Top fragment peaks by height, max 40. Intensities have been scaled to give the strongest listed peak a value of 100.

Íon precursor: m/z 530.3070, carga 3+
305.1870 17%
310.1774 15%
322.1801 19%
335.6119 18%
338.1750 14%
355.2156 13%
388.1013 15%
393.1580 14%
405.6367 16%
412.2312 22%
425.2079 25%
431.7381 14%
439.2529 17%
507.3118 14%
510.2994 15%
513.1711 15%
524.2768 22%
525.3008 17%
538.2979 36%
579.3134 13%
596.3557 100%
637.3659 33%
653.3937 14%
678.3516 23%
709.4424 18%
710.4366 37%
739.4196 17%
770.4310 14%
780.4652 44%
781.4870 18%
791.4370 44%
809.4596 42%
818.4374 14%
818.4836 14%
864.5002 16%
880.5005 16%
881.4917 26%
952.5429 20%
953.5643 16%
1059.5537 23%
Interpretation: LSSHLVTAALALHQK [99%]
Modifications: none; Precursor error: -6.6 ppm; Intensity explained: 52%; Backbone bonds with an ion: 7 of 14; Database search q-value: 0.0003; From protein: Dynein axonemal heavy chain 17 (Dnah17, Q69Z23); Protein positions: 2608-2622
Peak assignments: b6-H2O^2 (310.1774), y6^2 (355.2156), y3 (412.2312), b4 (425.2079), b9-H2O^2 (431.7381), a5 (510.2994), b5 (538.2979), y5-NH3 (579.3134), y5 (596.3557), b6 (637.3659), y6 (709.4424), y7 (780.4652), b8-H2O (791.4370), b8 (809.4596), b9 (880.5005), y9 (952.5429)

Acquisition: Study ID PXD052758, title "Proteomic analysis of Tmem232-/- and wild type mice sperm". The sample derives from Mus musculus. Recorded for this sample: material: sperm from caudal epididymis; time: 8 weeks old; multiplexed genotypes: Tmem232 knockout and wild type. The enzyme used for digestion was trypsin. Data were collected on timsTOF Pro. The software merged each recognised isotope cluster into one peak at charge 1.